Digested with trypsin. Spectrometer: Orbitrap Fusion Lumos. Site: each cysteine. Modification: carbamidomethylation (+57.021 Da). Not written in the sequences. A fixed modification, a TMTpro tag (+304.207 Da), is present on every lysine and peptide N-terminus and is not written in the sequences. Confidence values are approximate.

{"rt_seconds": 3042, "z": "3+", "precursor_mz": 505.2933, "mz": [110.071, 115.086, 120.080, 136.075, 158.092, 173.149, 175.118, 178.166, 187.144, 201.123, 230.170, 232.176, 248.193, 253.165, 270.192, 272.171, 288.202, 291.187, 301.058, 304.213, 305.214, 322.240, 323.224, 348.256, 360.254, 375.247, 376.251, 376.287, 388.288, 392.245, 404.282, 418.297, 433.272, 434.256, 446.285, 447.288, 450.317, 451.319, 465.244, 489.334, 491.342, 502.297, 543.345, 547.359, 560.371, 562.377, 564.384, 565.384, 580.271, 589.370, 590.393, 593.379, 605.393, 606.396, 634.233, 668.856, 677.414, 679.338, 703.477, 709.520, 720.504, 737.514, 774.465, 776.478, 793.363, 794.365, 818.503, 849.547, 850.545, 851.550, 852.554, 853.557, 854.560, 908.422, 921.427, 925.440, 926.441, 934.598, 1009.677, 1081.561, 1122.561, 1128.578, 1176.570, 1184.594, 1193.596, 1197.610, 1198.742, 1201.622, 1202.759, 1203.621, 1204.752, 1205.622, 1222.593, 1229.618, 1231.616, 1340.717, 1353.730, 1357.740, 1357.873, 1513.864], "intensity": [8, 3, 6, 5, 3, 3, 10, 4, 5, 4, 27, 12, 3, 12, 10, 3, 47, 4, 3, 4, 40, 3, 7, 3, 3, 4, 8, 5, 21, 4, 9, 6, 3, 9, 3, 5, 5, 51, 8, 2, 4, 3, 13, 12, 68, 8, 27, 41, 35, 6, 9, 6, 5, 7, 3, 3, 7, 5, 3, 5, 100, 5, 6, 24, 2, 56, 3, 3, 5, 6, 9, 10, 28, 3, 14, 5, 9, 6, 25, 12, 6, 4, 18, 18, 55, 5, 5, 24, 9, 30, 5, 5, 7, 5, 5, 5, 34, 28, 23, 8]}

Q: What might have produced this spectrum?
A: CDVDIRK
Assignment confidence: confident

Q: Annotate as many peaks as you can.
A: 451.319: y1; 304.213: y2^2+; 720.504: y3; 934.598: y5; 465.244: b1; 580.271: b2; 679.338: b3; 794.365: b4; 590.393: y2-17; 703.477: y3-17; 818.503: y4-17; 1513.864: p; 305.214: cleaved tag